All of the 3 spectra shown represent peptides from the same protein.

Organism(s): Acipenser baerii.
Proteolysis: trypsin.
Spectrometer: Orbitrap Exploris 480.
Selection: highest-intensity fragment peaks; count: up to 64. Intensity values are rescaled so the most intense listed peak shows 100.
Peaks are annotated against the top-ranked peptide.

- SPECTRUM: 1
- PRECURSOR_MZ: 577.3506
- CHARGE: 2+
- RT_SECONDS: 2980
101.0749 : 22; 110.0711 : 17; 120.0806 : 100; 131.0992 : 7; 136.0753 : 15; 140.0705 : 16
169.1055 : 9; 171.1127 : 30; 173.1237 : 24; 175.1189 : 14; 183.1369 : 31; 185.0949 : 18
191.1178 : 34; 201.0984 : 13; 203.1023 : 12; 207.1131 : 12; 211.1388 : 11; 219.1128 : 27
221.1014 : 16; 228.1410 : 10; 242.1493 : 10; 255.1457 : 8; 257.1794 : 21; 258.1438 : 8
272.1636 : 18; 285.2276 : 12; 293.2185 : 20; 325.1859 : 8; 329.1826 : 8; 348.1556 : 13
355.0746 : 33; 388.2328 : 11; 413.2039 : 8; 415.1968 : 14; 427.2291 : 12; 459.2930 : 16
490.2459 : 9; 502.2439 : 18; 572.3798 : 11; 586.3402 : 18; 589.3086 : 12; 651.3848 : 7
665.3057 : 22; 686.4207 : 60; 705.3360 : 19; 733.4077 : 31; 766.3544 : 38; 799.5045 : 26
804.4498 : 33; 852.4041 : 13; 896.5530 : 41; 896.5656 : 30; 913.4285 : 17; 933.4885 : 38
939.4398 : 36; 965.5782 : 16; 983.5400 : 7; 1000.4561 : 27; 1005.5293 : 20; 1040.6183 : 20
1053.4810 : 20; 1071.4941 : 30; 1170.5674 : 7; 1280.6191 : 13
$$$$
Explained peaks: 171.1127 [b(2)]; 258.1438 [b(3)]; 459.2930 [y(5)]; 572.3798 [y(6)]; 686.4207 [y(7)]; 799.5045 [y(8)]; 896.5530 [y(9)]; 965.5782 [y(10)-H2O]; 1040.6183 [y(11)]
Candidate sequences: {"LGSPINIAAAVK": "firm"}

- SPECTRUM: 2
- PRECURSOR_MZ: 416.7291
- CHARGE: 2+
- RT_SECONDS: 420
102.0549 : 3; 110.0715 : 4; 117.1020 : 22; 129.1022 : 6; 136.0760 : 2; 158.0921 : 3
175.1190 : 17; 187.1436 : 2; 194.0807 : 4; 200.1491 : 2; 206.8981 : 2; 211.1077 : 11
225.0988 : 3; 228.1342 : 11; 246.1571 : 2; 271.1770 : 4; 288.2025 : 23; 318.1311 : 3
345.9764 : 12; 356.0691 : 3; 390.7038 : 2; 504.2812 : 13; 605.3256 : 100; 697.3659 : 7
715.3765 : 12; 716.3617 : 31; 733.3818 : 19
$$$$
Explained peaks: 102.0549 [immonium E]; 158.0921 [y(1)-NH3]; 175.1190 [y(1)]; 211.1077 [b(2)-NH3]; 228.1342 [b(2)]; 271.1770 [y(2)-NH3]; 288.2025 [y(2)]; 318.1311 [int. TSE]; 504.2812 [y(4)]; 605.3256 [y(5)]; 715.3765 [y(6)-H2O]; 716.3617 [y(6)-NH3]; 733.3818 [y(6)]
Candidate sequences: {"VQTSEIR": "firm"}

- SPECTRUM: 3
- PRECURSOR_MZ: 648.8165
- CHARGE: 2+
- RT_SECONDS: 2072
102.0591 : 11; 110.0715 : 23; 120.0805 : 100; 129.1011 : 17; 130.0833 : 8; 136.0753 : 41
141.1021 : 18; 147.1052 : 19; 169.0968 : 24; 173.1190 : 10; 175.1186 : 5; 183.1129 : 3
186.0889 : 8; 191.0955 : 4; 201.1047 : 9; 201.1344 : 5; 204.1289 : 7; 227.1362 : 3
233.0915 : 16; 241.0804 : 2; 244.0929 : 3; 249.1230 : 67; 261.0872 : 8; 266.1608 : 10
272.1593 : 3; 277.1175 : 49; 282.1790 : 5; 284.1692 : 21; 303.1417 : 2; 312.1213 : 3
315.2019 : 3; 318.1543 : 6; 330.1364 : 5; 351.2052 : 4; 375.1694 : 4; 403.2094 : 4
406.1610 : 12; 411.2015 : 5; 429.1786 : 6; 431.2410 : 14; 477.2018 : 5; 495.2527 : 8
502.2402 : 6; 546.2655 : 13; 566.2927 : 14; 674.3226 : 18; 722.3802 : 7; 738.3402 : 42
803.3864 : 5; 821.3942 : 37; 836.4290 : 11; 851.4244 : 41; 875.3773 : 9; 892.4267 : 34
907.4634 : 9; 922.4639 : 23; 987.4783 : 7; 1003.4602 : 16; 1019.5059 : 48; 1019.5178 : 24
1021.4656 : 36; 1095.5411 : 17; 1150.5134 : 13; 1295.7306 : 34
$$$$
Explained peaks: 120.0805 [immonium F]; 129.1011 [y(1)-H2O]; 136.0753 [immonium Y]; 244.0929 [int. GDA]; 261.0872 [b(2)-NH3]; 282.1790 [int. PAL]; 351.2052 [y(3)]; 375.1694 [b(3)]; 429.1786 [b(4)-NH3]; 495.2527 [y(5)]; 566.2927 [y(6)]; 738.3402 [y(8)]; 851.4244 [y(9)]; 922.4639 [y(10)]; 1019.5178 [y(11)]; 1150.5134 [b(12)]
Candidate sequences: {"YNPALGDASGFGK": "firm"}

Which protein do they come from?
Zona pellucida sperm-binding protein 3-like (ZP3, A0AAD8D2L1, Acipenser oxyrinchus).

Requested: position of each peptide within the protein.
YNPALGDASGFGK (129-141), LGSPINIAAAVK (164-175), VQTSEIR (227-233).

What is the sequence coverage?
Coverage by residue: 32 of 278 (12%).